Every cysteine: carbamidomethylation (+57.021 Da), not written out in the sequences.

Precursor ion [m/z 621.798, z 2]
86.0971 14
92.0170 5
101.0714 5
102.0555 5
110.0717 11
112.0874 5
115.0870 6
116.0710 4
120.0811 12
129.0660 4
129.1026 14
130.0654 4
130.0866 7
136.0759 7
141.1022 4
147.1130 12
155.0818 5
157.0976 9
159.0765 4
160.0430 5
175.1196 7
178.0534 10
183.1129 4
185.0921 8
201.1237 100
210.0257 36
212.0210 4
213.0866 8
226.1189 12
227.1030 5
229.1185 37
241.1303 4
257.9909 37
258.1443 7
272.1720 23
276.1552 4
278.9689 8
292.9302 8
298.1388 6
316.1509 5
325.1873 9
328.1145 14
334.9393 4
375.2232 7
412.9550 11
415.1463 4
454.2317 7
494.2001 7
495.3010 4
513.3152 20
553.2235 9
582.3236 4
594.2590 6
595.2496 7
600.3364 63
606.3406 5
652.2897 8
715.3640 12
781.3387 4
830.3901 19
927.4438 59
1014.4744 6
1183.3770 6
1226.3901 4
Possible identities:
  DLSPDDPQVQ(+0.98)K (prob. 99%)
Mods: deamidation on Q10
Chemical formula: C52H83N13O22
Monoisotopic mass: 1241.5776 Da
Intensity explained: 60%
Cleavages seen: 8 of 10
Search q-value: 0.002
Protein match: Cystatin-M (CST6, Q15828)
Organism: Homo sapiens
Neutral mass: 1241.581 Da
Residues the ladder does not order: D1-L2, P7-Q8
Fragment ions:
86.0971	imm. L/I
101.0714	imm. Q
129.1026	y1-H2O
130.0866	y1-NH3
147.1130	y1
157.0976	internal SP-CO
185.0921	internal SP
201.1237	a2
213.0866	internal PD
226.1189	internal PQ
229.1185	b2
258.1443	y2-H2O
276.1552	y2
298.1388	b3-H2O
316.1509	b3
325.1873	internal PQV
328.1145	internal PDD
375.2232	y3
415.1463	internal SPDD
454.2317	internal PQVQ(+0.98)
553.2235	internal PDDPQ
600.3364	y5
652.2897	internal PDDPQV
715.3640	y6
830.3901	y7
927.4438	y8
1014.4744	y9

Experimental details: The sample was obtained from Homo sapiens. Conditions of this sample: material: eccrine sweat; clinical group: healthy. Digest: trypsin. Note that the instrument was Q Exactive Plus. The software merged each recognised isotope cluster into one peak at charge 1.